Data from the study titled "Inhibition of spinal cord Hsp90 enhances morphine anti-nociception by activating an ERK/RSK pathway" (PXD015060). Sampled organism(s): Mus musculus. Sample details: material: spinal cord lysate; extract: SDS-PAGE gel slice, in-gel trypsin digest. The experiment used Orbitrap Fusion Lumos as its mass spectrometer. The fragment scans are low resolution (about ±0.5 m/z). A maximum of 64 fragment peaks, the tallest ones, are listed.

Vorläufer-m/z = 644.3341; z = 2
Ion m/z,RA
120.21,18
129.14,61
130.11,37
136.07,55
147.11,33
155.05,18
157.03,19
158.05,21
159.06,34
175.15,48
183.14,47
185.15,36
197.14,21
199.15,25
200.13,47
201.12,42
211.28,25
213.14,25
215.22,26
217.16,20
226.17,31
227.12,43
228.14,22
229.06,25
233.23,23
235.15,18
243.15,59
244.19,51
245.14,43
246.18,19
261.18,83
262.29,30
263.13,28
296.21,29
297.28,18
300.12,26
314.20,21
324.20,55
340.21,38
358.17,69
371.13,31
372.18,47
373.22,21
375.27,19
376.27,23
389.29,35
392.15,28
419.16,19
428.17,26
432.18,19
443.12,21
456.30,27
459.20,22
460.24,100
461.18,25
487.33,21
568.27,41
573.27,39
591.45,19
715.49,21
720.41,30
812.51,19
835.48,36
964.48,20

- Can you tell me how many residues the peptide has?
  11 residues in total.

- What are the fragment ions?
  y_1 147.11
y_2 261.18
y_3 389.29
y_4 460.24
y_5 573.27
y_6 720.41
y_7 835.48
y_8 964.48
b_3 324.20
b_5 568.27
y_1-H2O 129.14
y_2-H2O 243.15
y_3-H2O 371.13
a_2 183.14
a_3 296.21
immonium F 120.21
y_4 13C 461.18

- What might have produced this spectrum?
  (-17.03)-QVIEDFIAQNK
Match probability: 99%

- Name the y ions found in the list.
  y1, y2, y3, y4, y5, y6, y7 and y8.